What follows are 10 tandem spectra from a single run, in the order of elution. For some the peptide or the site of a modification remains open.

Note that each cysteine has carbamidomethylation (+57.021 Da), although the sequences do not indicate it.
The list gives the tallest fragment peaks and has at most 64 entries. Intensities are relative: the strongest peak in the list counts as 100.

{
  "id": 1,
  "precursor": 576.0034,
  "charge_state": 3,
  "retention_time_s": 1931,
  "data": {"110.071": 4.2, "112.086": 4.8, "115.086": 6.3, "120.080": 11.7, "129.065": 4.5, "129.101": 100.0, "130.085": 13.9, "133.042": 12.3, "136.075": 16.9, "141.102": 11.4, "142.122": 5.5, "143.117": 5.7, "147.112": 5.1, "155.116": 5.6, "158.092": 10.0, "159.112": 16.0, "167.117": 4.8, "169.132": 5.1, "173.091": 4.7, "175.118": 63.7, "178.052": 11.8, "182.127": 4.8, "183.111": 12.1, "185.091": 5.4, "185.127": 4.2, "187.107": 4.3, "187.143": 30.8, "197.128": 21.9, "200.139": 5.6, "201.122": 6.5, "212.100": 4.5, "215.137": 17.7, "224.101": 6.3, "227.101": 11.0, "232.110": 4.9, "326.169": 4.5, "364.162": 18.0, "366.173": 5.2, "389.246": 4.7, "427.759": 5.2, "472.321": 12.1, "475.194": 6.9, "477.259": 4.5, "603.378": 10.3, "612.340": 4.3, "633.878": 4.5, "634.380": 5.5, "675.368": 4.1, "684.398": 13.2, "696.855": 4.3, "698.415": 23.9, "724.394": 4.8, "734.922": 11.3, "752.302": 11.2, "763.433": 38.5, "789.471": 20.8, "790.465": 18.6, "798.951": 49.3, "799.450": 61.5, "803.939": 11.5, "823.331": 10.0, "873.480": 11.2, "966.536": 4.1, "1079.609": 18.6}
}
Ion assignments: {"y1 +R": 175.118, "y4 +VVV": 472.321, "y6 +PE": 698.415, "y7++ +R": 427.759, "y11++": 633.878, "y12++ +T": 684.398, "y13++ +T": 734.922, "y14++ +G": 763.433, "y15++ +A": 798.951, "b2 +KA": 200.139, "y1-NH3": 158.092, "y8-NH3": 966.536, "y9-NH3": 1079.609, "b2-H2O": 182.127, "b2-NH3": 183.111, "b3-H2O++": 120.080, "int. PEV": 326.169, "Imm-R-NH3": 112.086, "y11++ M+1": 634.380, "y15++ M+1": 799.450}
Possible peptides:
1. KAGTTAVLERPEVVVR via the M+1 peak [0.99]
Calculated monoisotopic mass: 1723.9945 Da
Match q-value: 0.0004

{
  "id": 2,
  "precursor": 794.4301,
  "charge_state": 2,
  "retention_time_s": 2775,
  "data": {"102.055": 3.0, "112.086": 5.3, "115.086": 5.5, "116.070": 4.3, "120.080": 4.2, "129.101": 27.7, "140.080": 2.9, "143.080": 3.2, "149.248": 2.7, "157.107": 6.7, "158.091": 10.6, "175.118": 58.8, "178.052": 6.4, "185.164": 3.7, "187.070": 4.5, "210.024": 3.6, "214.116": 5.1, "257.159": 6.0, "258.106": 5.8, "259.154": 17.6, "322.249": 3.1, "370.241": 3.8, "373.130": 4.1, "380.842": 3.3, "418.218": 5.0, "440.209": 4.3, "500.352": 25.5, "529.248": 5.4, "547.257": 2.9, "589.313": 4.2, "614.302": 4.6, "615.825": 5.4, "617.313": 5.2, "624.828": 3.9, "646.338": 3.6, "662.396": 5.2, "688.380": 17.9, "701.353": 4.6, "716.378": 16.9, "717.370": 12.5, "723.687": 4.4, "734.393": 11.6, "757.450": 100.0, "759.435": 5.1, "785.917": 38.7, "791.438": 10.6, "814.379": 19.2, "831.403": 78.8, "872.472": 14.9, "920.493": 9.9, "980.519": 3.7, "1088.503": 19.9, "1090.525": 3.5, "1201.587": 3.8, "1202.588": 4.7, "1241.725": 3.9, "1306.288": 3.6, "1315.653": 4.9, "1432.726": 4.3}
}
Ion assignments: {"y1 +R": 175.118, "y4 +ILV": 500.352, "y7 +AGE": 757.450, "y8 +N[Deamidated]": 872.472, "b4": 418.218, "b6 +QA": 617.313, "b7 +V": 716.378, "b8 +N[Deamidated]": 831.403, "b11 +AGE": 1088.503, "b12 +I": 1201.587, "y1-H2O": 157.107, "y1-NH3": 158.091, "y2-NH3": 257.159, "y3-NH3": 370.241, "b5-NH3": 529.248, "b8-NH3": 814.379, "a6": 589.313, "a7": 688.380, "parent-NH3++": 785.917, "int. N[Deamidated]A": 187.070, "int. AGE": 258.106, "int. N[Deamidated]AGE": 373.130, "Imm-E": 102.055, "Imm-R-NH3": 112.086, "Imm-F": 120.080, "b12 M+1": 1202.588}
Possible peptides:
1. RFGGQAVN[Deamidated]AGEILVR [0.99]
Calculated monoisotopic mass: 1586.8529 Da
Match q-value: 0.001

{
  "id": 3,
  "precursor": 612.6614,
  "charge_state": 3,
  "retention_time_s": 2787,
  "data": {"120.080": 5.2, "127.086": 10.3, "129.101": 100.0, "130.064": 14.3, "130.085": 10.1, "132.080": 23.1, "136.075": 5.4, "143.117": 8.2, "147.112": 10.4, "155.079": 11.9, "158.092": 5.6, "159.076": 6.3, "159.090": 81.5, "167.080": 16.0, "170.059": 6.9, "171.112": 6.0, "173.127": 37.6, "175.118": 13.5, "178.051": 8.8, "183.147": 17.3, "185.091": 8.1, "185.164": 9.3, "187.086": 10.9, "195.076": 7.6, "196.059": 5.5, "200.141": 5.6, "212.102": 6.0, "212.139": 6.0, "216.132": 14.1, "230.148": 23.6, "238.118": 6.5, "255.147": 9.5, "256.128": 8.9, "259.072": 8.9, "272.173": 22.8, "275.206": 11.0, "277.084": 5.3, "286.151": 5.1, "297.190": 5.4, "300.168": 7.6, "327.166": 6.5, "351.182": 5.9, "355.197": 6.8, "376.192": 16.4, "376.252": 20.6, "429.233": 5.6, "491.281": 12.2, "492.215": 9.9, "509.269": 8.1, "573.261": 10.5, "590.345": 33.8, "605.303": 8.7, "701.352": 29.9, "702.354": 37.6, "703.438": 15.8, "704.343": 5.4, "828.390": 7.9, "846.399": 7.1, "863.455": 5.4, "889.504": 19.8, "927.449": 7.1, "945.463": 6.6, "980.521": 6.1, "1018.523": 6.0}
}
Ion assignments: {"y1 +K": 147.112, "y2 +K": 275.206, "y3 +T": 376.252, "y4 +D": 491.281, "y5 +V": 590.345, "y6 +I": 703.438, "y7 +W": 889.504, "b2 +EM[Oxidation]": 277.084, "b4 +SK": 492.215, "b8": 846.399, "b9 +V": 945.463, "y1-H2O": 129.101, "y1-NH3": 130.085, "b2-H2O": 259.072, "b5-H2O": 573.261, "b8-H2O": 828.390, "b9-H2O": 927.449, "int. PSA-H2O": 238.118, "int. PSA": 256.128, "int. VPSA": 355.197, "int. IVDT": 429.233, "Imm-W": 159.090}
Possible peptides:
1. EM[Oxidation]SKVPSAVWIVDTKK via the M+2 peak [0.99]
Calculated monoisotopic mass: 1832.9706 Da
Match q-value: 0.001

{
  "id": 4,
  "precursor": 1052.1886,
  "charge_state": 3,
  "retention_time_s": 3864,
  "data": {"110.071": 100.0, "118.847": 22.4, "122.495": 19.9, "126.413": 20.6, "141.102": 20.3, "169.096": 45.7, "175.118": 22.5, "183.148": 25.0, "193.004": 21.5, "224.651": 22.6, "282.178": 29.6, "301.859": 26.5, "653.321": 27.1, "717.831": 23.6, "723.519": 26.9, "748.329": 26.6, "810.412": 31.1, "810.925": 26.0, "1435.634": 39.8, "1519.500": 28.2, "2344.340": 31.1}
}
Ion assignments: {"y1 +R": 175.118, "y6": 748.329, "y12++": 717.831, "b2 +AP": 169.096, "b3 +L": 282.178, "b17++": 810.925, "a2": 141.102, "Imm-H": 110.071}
Possible peptides:
1. APLAGTVTSVEHVPGGFVPAFNKESENNER via the M+1 peak [0.50]
2. APLAGTVTSVEHVPGGFVPAFN[Deamidated]KESENNER [0.05]
3. none of these [0.45]

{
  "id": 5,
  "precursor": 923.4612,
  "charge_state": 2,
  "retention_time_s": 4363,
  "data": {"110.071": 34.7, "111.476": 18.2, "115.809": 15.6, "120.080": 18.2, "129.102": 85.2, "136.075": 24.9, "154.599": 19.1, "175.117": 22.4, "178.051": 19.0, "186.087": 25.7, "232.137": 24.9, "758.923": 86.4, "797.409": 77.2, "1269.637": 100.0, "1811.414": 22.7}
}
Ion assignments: {"y1 +R": 175.117, "y2 +G": 232.137, "y7": 797.409, "y11": 1269.637, "b2 +AN": 186.087, "Imm-F": 120.080}
Possible peptides:
1. ANFTAAPVEFPELPEGR via the M+1 peak [0.90]
Calculated monoisotopic mass: 1843.9105 Da
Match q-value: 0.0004

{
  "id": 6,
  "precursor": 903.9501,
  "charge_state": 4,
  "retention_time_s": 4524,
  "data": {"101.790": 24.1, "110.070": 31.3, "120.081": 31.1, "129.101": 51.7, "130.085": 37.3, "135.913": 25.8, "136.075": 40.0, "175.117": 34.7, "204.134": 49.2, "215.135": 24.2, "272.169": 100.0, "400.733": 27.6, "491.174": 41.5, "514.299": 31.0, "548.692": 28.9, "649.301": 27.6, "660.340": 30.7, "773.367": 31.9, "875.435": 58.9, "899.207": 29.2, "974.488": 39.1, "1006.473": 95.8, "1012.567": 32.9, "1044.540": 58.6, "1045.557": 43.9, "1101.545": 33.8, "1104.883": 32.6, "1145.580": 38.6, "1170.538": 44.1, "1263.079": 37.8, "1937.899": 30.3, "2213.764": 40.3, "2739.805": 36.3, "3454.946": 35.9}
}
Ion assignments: {"y8": 875.435, "y9 +V": 974.488, "b22++": 1170.538, "y1-H2O": 129.101, "y1-NH3": 130.085, "parent-NH3++++": 899.207, "Imm-H": 110.070, "Imm-Y": 136.075}
Possible peptides:
1. EGLADGEMRLPASLAENADRNEIALVSGHNGYLK via the M+2 peak [0.60]
2. none of these [0.40]

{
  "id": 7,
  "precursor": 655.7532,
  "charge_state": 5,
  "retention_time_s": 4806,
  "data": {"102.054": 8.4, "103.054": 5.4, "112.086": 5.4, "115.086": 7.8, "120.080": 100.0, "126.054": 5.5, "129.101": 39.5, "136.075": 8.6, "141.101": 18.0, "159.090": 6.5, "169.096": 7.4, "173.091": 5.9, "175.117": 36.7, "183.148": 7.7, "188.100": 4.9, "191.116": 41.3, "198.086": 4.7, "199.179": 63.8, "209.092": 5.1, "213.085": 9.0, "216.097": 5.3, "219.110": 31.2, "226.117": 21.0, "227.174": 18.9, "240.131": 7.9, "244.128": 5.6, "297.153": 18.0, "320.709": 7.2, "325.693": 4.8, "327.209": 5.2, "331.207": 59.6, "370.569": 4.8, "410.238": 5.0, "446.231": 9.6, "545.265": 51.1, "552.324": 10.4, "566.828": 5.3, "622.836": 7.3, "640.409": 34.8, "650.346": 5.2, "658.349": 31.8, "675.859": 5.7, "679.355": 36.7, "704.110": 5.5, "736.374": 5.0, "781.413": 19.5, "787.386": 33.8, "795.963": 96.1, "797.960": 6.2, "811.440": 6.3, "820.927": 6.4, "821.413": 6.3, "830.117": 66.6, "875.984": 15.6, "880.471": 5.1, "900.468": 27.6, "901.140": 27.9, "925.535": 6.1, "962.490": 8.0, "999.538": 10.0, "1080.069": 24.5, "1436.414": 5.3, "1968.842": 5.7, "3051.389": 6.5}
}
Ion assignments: {"y1 +R": 175.117, "y3 +VG": 331.207, "y4 +D": 446.231, "y12++": 679.355, "y14++ +PW": 820.927, "y22+++": 830.117, "b2 +LI": 227.174, "a2": 199.179, "Imm-E": 102.054, "Imm-R-NH3": 112.086, "Imm-F": 120.080, "Imm-Y": 136.075, "Imm-W": 159.090}
Possible peptides:
1. LIFAEPDPALKRPANPWPLGYRLPDDVGR via the M+1 peak [0.80]
2. LIFAEPDPALKRPAN[Deamidated]PWPLGYRLPDDVGR [0.10]

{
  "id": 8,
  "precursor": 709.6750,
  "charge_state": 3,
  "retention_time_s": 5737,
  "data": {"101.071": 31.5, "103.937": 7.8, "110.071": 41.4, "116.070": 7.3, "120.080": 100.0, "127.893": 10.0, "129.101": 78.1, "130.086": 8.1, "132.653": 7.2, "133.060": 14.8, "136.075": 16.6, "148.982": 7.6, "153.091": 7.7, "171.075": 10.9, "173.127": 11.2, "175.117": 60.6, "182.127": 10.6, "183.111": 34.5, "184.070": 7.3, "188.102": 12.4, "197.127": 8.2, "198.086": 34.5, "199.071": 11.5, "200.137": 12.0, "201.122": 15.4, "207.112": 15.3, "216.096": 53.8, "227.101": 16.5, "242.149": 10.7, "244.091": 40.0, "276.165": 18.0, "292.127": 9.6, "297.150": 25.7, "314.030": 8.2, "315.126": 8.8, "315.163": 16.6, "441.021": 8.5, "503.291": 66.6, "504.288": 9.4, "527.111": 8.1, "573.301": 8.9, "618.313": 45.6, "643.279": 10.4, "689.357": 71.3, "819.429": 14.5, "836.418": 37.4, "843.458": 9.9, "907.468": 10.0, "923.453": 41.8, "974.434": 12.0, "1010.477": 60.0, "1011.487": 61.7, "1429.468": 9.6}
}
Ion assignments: {"y1 +R": 175.117, "y2 +T": 276.165, "y4 +QV": 503.291, "y5 +D": 618.313, "y6 +A": 689.357, "y7 +F": 836.418, "y8 +S": 923.453, "y9 +S": 1010.477, "b2 +NT": 216.096, "b3 +V": 315.163, "b2-H2O": 198.086, "b2-NH3": 199.071, "b3-H2O": 297.150, "b6-H2O": 643.279, "a2": 188.102, "int. TV-CO": 173.127, "int. TV-H2O": 183.111, "int. TV": 201.122, "int. QL": 242.149, "int. DQ": 244.091, "int. ADQ": 315.126, "Imm-Q": 101.071, "Imm-F": 120.080, "y9 M+1": 1011.487}
Possible peptides:
1. NTVNTMVDQLSSFADQVTR via the M+1 peak [0.99]
Calculated monoisotopic mass: 2125.0110 Da
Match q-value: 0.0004

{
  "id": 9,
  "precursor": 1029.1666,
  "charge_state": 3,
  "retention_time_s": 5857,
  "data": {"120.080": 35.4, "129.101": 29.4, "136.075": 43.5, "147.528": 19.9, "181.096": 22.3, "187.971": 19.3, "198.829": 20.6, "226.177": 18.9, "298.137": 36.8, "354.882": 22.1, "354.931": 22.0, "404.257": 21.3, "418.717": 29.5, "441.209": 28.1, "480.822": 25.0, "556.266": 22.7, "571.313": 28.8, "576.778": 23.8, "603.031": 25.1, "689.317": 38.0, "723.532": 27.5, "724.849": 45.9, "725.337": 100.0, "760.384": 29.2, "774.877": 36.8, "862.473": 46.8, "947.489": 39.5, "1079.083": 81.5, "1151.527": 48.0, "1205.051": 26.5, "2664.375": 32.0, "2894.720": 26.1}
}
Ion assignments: {"y8": 862.473, "b7++": 441.209, "b10 +VGN": 1151.527, "b12++ +PE": 689.317, "b13++ +A": 724.849, "y14-H2O++": 760.384, "b22-H2O++": 1205.051, "int. PEA": 298.137, "Imm-F": 120.080}
Possible peptides:
1. DLRTEHEVGNPEAVFNGEIDGFLEAGIR via the M+1 peak [0.50]
2. DLRTEHEVGNPEAVFN[Deamidated]GEIDGFLEAGIR [0.05]
3. none of these [0.45]

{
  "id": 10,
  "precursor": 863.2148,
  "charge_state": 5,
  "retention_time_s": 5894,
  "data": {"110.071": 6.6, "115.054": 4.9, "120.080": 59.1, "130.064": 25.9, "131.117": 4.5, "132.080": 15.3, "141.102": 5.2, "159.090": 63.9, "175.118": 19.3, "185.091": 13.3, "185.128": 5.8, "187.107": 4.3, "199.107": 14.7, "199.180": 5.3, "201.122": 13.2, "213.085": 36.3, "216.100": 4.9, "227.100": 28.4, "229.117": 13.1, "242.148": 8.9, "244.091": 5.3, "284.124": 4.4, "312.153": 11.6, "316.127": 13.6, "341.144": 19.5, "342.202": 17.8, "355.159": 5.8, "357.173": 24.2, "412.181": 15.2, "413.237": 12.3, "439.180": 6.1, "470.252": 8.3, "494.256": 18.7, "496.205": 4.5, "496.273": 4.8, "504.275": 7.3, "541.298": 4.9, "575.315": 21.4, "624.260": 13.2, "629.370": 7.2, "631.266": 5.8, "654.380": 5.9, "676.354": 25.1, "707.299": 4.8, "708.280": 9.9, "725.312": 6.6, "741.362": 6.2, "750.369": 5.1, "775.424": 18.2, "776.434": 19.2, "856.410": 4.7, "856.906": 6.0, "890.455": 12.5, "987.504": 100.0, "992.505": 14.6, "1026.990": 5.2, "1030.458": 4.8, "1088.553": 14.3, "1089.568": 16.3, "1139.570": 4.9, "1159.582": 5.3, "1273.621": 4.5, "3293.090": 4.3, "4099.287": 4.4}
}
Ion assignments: {"y1 +R": 175.118, "y4 +SLE": 504.275, "y5 +A": 575.315, "y6 +T": 676.354, "y7 +V": 775.424, "y8 +D": 890.455, "y9 +P": 987.504, "y9++": 494.256, "y10 +T": 1088.553, "y11 +A": 1159.582, "y12 +N": 1273.621, "y14++ +PE": 750.369, "y16++ +PD": 856.410, "b2 +LQ": 242.148, "b3 +D": 357.173, "b4 +L": 470.252, "b6 +LA": 654.380, "y14-H2O++": 741.362, "int. PD-CO": 185.091, "int. LA": 185.128, "int. TP": 199.107, "int. VT": 201.122, "int. PD": 213.085, "int. PE": 227.100, "int. DL": 229.117, "int. QD": 244.091, "int. PEG": 284.124, "int. VPD": 312.153, "int. PEN": 341.144, "int. DLL": 342.202, "int. APEG": 355.159, "int. PENA": 412.181, "int. DLLA": 413.237, "int. PDPE": 439.180, "int. PDPENA": 624.260, "int. PEGAFE": 631.266, "Imm-H": 110.071, "Imm-F": 120.080, "Imm-W": 159.090, "y7 M+1": 776.434, "y16++ M+1": 856.906}
Possible peptides:
1. LQDLLAPEGAFEPEVHSGFEFWVPDPENATPDVTASLER via the M+2 peak [0.90]
Calculated monoisotopic mass: 4309.0491 Da
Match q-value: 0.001

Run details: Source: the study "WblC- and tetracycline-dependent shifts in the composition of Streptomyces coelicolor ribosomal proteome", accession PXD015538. Taxon: Streptomyces coelicolor A3(2). YEME cultures treated with 0.25 µg/ml tetracycline for 2 h; 70S ribosomes purified by sucrose gradient, urea denatured, reduced, alkylated, trypsin digested, C18 cleaned; nanoLC C18 100 min gradient, Q Exactive HCD, label-free quantification in MaxQuant. The sample: strain: A3(2); material: 70S ribosome fraction; genotype: wild type; treatment: untreated. Proteins were cut into peptides with trypsin. Instrument = Q Exactive; fragmentation = HCD.